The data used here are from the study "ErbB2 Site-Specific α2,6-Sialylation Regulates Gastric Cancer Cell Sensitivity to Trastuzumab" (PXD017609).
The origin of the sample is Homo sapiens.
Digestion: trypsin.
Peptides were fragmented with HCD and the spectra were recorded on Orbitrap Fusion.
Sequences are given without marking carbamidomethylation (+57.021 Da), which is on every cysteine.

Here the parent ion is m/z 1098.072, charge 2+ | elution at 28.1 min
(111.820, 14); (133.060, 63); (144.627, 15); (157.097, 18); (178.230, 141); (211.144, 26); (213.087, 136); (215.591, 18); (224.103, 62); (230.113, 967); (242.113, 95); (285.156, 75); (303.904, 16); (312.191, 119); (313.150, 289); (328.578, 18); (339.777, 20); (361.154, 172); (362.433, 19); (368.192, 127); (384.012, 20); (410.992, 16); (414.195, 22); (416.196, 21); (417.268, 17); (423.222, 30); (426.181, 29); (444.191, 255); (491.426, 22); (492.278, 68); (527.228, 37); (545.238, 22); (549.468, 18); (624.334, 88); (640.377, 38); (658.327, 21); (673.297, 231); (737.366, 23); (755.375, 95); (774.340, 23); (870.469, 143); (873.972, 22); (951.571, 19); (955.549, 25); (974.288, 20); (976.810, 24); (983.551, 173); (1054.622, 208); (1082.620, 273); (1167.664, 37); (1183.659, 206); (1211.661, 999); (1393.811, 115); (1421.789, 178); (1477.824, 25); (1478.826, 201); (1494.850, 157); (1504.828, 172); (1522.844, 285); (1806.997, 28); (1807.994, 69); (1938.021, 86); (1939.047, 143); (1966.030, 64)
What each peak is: 1211.661 -> b10+; 230.113 -> y2+; 313.150 -> internal-PSGA; 1522.844 -> b13+; 1082.620 -> b9+; 444.191 -> internal-PSGAM; 673.297 -> y7+; 1054.622 -> a9+; 1183.659 -> a10+; 1421.789 -> b12+; 983.551 -> b8+; 1504.828 -> b13-H2O+; 361.154 -> y3+; 1494.850 -> a13+; 870.469 -> b7+; 213.087 -> y2-NH3+; 312.191 -> internal-PLT; 1393.811 -> a12+; 242.113 -> internal-PSG; 1938.021 -> a18+; 1966.030 -> b18+; 133.060 -> y1+; 224.103 -> internal-PSG-H2O; 640.377 -> b5+; 211.144 -> internal-PL; 955.549 -> a8+; 774.340 -> y8+; 873.972 -> b16-NH3++
Assignment: RLLQETELVEPLTPSGAMPN (confident, 99%)
PTMs: none | Theoretical neutral mass: 2194.1304 Da | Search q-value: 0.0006 | From protein: Receptor tyrosine-protein kinase erbB-2 (ERBB2, P04626) | Species: Homo sapiens | Neutral mass: 2194.129 Da | Termini: one end was not made by the enzyme | Stretches of unproven order: R1-E5, T6-E7, P11-L12, P14-A17